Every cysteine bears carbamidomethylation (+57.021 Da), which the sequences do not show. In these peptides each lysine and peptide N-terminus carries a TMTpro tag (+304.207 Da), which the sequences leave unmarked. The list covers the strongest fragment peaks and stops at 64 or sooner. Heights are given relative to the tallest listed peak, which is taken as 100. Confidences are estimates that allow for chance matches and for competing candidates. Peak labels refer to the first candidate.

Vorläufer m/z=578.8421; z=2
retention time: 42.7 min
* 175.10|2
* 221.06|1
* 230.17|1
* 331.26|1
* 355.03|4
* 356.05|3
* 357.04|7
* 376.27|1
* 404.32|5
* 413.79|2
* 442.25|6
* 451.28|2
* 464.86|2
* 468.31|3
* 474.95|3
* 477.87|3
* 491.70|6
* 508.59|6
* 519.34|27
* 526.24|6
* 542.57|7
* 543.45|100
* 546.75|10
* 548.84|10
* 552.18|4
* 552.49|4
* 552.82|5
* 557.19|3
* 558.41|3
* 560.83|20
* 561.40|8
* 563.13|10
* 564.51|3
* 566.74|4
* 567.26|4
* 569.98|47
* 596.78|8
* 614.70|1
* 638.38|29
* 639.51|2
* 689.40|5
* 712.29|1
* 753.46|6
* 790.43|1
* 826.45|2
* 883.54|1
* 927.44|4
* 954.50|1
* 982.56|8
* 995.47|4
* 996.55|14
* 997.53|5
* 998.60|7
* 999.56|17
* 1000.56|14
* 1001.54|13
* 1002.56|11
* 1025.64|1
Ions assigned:
- 175.10: y1
- 331.26: y3
- 468.31: y4
- 567.26: y5
- 638.38: y6
- 753.46: y7
- 404.32: b1
- 519.34: b2
- 689.40: b4
- 826.45: b5
- 883.54: b6
- 982.56: b7
- 451.28: y4-NH3
- 569.98: p-H2O^2
- 639.51: y6 13C
Leading candidate: VDAVHGVR
Conf.: 99%
Calculated monoisotopic mass: 1155.6685 Da
Mass error: +1.0 ppm
Matched intensity: 29%
Order not fixed by the main ion series: none

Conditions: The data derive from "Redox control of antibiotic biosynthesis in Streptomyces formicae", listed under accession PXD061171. The sample derives from Streptomyces formicae. Sample details: material: whole-cell biomass; medium: SFM agar; time: 5 days growth. The proteins had been digested by trypsin. Data were collected with CID fragmentation on Orbitrap Eclipse. Fragment m/z values are accurate only to about 0.5.